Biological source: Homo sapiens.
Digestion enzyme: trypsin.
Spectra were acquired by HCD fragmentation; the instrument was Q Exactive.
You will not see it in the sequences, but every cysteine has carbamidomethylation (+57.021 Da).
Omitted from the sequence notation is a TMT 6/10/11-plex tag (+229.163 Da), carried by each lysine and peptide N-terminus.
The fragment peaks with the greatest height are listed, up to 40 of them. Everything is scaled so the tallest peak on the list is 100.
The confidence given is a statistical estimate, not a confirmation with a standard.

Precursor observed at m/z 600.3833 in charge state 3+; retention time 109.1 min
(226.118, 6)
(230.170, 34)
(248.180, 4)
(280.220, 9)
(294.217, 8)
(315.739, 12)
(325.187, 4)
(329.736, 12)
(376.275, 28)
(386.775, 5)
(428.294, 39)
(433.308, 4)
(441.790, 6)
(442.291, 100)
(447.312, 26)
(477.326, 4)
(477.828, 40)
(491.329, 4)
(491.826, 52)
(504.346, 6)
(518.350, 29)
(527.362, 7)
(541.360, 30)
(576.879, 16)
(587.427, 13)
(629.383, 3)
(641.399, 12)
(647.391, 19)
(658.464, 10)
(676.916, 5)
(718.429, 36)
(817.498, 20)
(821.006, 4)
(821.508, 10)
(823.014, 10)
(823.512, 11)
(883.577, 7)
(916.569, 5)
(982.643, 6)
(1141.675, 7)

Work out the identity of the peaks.
  376.275 y1
  447.312 y2
  518.350 y3
  647.391 y4
  718.429 y5
  817.498 y6
  916.569 y7
  1141.675 y9
  587.427 b1
  294.217 b1++
  658.464 b2
  329.736 b2++
  883.577 b4
  442.291 b4++
  982.643 b5
  491.826 b5++
  541.360 b6++
  576.879 b7++
  641.399 b8++
  676.916 b9++
  629.383 y4-H2O
  226.118 internal PQ
  325.187 internal PQV
  230.170 cleaved tag

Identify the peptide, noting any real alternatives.
#1 KAPQVVAEAAK [0.99]

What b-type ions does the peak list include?
b1, b2, b4, b5, b6, b7, b8 and b9.

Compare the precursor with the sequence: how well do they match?
Error in ppm: -0.2 (calculated m/z 600.3834).

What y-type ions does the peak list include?
y1, y2, y3, y4, y5, y6, y7 and y9.

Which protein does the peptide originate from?
H/ACA ribonucleoprotein complex subunit DKC1 (DKC1, O60832), residues 433 to 443.